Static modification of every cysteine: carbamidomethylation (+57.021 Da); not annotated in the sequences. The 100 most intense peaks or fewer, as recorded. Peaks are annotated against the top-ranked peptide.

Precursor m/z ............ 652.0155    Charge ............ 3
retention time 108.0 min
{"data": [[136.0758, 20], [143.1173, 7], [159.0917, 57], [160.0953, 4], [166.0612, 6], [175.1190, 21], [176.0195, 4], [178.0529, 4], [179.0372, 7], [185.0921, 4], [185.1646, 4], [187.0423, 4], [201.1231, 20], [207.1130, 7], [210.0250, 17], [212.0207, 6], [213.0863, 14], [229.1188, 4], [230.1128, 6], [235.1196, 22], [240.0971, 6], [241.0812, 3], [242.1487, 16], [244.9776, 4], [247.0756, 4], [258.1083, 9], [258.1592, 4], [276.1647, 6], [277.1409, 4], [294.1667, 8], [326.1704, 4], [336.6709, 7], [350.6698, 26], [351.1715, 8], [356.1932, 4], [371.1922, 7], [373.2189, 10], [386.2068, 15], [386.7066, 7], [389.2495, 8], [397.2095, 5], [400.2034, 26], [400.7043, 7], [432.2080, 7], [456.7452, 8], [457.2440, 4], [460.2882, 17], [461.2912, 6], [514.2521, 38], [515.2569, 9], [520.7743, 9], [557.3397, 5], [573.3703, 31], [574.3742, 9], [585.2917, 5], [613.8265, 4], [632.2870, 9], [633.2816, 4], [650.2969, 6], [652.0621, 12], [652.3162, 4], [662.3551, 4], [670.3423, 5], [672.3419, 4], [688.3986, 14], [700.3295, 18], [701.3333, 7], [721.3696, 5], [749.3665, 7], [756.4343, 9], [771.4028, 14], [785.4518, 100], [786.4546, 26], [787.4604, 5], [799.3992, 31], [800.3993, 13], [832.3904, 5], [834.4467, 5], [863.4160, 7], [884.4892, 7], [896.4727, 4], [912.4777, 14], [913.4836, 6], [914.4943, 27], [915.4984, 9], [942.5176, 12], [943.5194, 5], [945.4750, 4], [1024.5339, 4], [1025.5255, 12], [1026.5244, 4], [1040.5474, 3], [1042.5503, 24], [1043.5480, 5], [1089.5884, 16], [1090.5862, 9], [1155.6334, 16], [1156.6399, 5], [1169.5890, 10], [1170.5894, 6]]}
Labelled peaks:
y1: 175.1190
y2: 276.1647
y3: 389.2495
y4: 460.2882
y5: 573.3703
y6: 688.3986
y7: 785.4518
y8: 914.4943
y9: 1042.5503
y10: 1155.6334
b4: 514.2521
b5: 700.3295
b5^2: 350.6698
b6: 799.3992
b6^2: 400.2034
b7: 912.4777
b7^2: 456.7452
b8: 1040.5474
b8^2: 520.7743
b9: 1169.5890
b9^2: 585.2917
y2-18: 258.1592
y8-18: 896.4727
y9-18: 1024.5339
y9-17: 1025.5255
a6: 771.4028
a7: 884.4892
int PD-28: 185.0921
int DI-28: 201.1231
int PD: 213.0863
int DI: 229.1188
int QE-28: 230.1128
int QE-18: 240.0971
int LQ: 242.1487
int QE: 258.1083
int PDI: 326.1704
int LQE: 371.1922
int PDIA: 397.2095
imm Y: 136.0758
imm W: 159.0917
imm W M+1: 160.0953
b5^2 M+1: 351.1715
b6^2 M+1: 400.7043
b7^2 M+1: 457.2440
y4 M+1: 461.2912
b4 M+1: 515.2569
y5 M+1: 574.3742
b5 M+1: 701.3333
y7 M+1: 786.4546
y7 M+2: 787.4604
b6 M+1: 800.3993
b7 M+1: 913.4836
y8 M+1: 915.4984
y9-17 M+1: 1026.5244
y9 M+1: 1043.5480
y10 M+1: 1156.6399
b9 M+1: 1170.5894
Sequence: YRGHWVLQEPDIAITR
How sure: 0.99
Formula: C89H136N26O24
Monoisotopic mass: 1953.0221 Da
Precursor error: +1.3 ppm
Explained intensity: 73%
Neutral mass: 1953.025 Da

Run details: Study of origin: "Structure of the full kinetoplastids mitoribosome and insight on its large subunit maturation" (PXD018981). Species in the dataset: Leishmania tarentolae and Trypanosoma cruzi cruzi. Proteins precipitated in cold ammonium acetate/methanol, digested with trypsin, analysed by nanoLC-MS/MS on a Q Exactive Plus with EASY-nanoLC 1000, label-free. The peptides result from digestion with trypsin. Fragmentation type: HCD.